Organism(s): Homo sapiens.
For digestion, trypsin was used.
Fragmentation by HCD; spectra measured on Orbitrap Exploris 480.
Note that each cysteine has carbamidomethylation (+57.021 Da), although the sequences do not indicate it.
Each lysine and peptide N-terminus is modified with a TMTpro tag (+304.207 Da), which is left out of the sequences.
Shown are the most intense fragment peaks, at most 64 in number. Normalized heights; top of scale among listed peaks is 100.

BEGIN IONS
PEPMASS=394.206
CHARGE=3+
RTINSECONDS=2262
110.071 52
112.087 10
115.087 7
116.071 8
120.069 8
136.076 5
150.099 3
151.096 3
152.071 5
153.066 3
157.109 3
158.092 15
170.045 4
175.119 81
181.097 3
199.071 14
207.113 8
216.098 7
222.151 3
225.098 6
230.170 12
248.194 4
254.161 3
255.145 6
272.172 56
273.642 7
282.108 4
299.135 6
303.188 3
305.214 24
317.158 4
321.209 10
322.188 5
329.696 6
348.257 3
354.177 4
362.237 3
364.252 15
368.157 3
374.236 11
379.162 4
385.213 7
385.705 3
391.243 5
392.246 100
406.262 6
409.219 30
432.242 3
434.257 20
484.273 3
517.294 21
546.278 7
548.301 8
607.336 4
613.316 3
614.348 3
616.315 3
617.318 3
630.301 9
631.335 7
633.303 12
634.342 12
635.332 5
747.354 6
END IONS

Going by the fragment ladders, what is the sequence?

The precursor appears at m/z 394.206 with charge 3+; its neutral mass is 1179.596 Da.

With water plus a proton (19.018) as the starting point, the y ladder from the C-terminus reads:
y1 175.119: +156.101 = R
y2 322.188: +147.069 = F
y3 409.219: +87.031 = S
y4 546.278: +137.059 = H
y6 747.354: +201.076 = a gap consistent with N + S
The whole peptide (MH+) lies 433.25 above the last y ion, matching E with the terminal +304.21

b series, read from the N-terminus, starting from a proton (1.007):
b1 434.257: +433.250 = E with the terminal +304.21
b2 548.301: +114.044 = N
b3 635.332: +87.031 = S

Matched to ENSHSFR, 1179.596 Da calc.

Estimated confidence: 0.99
Labelled peaks:
m/z 110.071: imm. H
m/z 112.087: imm. R-NH3
m/z 157.109: y1-H2O
m/z 158.092: y1-NH3
m/z 175.119: y1
m/z 273.642: y4(2+)
m/z 305.214: intact tag
m/z 317.158: y5(2+)
m/z 322.188: y2
m/z 406.262: a1
m/z 409.219: y3
m/z 434.257: b1
m/z 546.278: y4
m/z 548.301: b2
m/z 607.336: a3
m/z 617.318: b3-H2O
m/z 635.332: b3
m/z 747.354: y6